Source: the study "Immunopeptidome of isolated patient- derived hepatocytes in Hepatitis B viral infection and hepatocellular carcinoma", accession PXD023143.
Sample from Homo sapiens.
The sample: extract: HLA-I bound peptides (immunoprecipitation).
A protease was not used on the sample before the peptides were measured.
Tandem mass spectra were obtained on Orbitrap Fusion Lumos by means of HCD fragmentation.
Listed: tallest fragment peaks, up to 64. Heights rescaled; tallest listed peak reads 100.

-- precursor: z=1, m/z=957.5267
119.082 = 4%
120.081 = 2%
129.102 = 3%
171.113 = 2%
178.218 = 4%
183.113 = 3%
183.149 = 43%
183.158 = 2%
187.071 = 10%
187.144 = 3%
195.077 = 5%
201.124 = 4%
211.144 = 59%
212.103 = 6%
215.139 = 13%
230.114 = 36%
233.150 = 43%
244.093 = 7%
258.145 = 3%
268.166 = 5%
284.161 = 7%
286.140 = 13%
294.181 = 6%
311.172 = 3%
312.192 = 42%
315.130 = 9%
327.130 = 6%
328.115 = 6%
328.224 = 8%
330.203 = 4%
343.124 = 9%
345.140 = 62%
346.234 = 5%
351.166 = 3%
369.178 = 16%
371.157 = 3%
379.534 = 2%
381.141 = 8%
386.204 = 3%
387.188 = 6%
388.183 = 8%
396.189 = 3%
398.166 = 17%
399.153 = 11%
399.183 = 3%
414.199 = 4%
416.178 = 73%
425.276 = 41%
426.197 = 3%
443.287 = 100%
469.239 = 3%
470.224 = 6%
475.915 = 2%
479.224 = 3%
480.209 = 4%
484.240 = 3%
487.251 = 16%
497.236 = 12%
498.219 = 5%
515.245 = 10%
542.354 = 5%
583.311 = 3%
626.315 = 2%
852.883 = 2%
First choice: TQDAVPLTL [secure]
Source protein: Fumarate hydratase, mitochondrial (FH, P07954)
Location: 236-244
Taxon: Homo sapiens
Observed mass: 956.519 Da
Peaks accounted for: y2 233.150, y3 346.234, y4 443.287, y5 542.354, b2 230.114, b3 345.140, b4 416.178, b5 515.245, y2-H2O 215.139, y3-H2O 328.224, y4-H2O 425.276, b4-H2O 398.166, b4-NH3 399.153, b5-H2O 497.236, b5-NH3 498.219, a4 388.183, a5 487.251, int(AV) 171.113, int(PL-CO) 183.149, int(DA) 187.071, int(PL) 211.144, int(QD) 244.093, int(AVP) 268.166, int(DAV) 286.140, int(PLT-H2O) 294.181, int(PLT) 312.192, int(QDA) 315.130, int(QDAV) 414.199